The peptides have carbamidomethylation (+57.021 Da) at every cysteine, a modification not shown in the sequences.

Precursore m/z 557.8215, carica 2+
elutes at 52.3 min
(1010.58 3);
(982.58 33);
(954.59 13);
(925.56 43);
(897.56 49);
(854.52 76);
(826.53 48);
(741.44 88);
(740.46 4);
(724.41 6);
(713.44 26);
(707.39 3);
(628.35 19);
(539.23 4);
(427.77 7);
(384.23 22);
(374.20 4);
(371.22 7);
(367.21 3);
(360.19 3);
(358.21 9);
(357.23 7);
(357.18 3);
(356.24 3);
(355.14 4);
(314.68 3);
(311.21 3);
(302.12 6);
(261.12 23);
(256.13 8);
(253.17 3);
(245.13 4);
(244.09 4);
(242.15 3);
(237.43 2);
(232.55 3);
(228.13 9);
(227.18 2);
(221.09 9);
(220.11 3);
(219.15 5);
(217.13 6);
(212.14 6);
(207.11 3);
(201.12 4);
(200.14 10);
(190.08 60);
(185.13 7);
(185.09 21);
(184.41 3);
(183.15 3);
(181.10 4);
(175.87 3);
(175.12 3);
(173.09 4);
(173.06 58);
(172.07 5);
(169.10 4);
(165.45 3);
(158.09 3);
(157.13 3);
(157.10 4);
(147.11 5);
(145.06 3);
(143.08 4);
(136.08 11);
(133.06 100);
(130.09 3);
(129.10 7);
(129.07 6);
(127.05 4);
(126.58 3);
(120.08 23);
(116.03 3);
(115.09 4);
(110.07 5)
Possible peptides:
#1 NLRPFLLAGN (tentative)
#2 NLRPFLIAGN (tentative)
Measured neutral mass: 1113.628 Da
Fragment ions, taking the likeliest candidate: y1 (133.06), y2 (190.08), y3 (261.12), y4 (374.20), b2 (228.13), b3 (384.23), b5 (628.35), b5(2+) (314.68), b6 (741.44), b6(2+) (371.22), b7 (854.52), b7(2+) (427.77), b8 (925.56), b9 (982.58), y1-17 (116.03), y2-18 (172.07), y2-17 (173.06), y3-17 (244.09), y4-17 (357.18), b3-17 (367.21), b6-17 (724.41), a2 (200.14), a3 (356.24), a6 (713.44), a7 (826.53), a8 (897.56), a9 (954.59), int. AG (129.07), int. LA-28 (157.13), int. LA (185.13), int. PF-28 (217.13), int. LL (227.18), int. LAG (242.15), int. PF (245.13), int. PFL (358.21), imm. F (120.08)

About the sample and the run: Recorded for this sample: organism: Brassica napus; material: rapeseed protein isolate; extract: alkaline extraction, acid precipitation, soluble at pH 7.2, ultrafiltration 3 kDa. Proteins were cut into peptides with trypsin. Instrument and fragmentation method: Orbitrap Exploris 480, HCD.